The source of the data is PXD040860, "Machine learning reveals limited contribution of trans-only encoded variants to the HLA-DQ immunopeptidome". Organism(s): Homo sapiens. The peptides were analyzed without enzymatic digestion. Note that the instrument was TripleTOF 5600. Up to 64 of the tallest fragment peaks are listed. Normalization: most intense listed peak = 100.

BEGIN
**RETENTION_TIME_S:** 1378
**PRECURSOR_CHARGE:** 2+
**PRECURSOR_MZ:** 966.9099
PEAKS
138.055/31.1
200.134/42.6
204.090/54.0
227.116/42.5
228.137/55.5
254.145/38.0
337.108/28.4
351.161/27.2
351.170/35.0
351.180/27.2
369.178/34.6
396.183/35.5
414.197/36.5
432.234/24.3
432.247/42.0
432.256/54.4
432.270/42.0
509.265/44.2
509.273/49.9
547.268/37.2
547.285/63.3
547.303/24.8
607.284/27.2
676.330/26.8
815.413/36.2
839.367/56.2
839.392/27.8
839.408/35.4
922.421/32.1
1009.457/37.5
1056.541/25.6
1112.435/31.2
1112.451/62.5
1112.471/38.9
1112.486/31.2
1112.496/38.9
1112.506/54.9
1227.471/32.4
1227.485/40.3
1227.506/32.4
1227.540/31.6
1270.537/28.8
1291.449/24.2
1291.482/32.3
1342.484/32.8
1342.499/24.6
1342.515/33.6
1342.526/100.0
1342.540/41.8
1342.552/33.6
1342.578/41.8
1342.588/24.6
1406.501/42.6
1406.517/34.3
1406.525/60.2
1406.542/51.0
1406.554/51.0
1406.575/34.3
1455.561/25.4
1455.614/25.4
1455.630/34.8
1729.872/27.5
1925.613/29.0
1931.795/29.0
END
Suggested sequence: EGLNLDDCSM(ox)YEDISRG (0.90)
PTMs: oxidation on M10; Theoretical neutral mass: 1931.7877 Da; Precursor mass error: +9.1 ppm; Bond coverage: 7 of 16; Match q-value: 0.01; Protein: B-cell antigen receptor complex-associated protein alpha chain (CD79A, P11912); Protein's organism: Homo sapiens; Precursor neutral mass: 1931.805 Da
What each peak is:
ion	m/z
y_5	547.285
y_4	432.256
b_5-H2O	509.273
y_11-CH4SO	1227.485
y_10-CH4SO	1112.471
y_9-CH4SO	1009.457
b_4	414.197
b_4-H2O	396.183
y_12	1406.517
y_12-CH4SO	1342.515
y_11	1291.482
y_8-CH4SO	922.421
y_7	839.392
y_6	676.330